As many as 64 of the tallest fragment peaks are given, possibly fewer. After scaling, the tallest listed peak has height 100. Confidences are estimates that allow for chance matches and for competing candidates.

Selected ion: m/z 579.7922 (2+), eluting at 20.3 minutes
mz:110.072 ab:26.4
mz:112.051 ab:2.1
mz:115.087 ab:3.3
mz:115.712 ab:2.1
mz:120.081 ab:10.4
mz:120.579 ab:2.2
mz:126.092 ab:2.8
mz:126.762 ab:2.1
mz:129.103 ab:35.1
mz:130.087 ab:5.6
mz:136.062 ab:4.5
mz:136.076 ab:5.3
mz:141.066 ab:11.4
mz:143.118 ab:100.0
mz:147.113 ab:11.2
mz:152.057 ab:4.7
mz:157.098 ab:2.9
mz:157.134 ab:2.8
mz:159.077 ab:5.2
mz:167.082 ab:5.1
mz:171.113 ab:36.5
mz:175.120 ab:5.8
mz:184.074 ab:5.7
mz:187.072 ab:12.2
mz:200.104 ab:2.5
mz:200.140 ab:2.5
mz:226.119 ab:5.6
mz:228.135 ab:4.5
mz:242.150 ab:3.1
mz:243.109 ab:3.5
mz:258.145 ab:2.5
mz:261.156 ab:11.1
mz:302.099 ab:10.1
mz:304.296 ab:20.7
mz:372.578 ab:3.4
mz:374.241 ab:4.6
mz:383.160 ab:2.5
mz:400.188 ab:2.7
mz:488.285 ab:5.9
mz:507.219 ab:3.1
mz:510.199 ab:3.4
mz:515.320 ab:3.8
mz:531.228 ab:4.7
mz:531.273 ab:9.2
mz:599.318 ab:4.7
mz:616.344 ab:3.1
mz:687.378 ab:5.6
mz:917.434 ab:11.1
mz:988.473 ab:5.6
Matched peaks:
147.113 y1
261.156 y2
374.241 y3
488.285 y4
616.344 y5
687.378 y6
917.434 y8
988.473 y9
171.113 b2
242.150 b3
129.103 y1-H2O
130.087 y1-NH3
599.318 y5-NH3
143.118 a2
159.077 internal AD-CO
187.072 internal AD
200.104 internal AQ
200.140 internal NL-CO
228.135 internal NL
243.109 internal QN
302.099 internal ADD
ID: GLADDAQNLNK - 0.99
Monoisotopic mass: 1157.5677 Da
Precursor error: +1.9 ppm
Matched intensity: 64%
From protein: Uncharacterized protein (A0A913YRL7)
Residues: 572-582
Species: Exaiptasia diaphana
Measured neutral mass: 1157.570 Da
Residues whose order the peaks leave open: G1-L2

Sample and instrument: Taxon: Exaiptasia diaphana. The digestion used trypsin. Tandem mass spectra were obtained by HCD.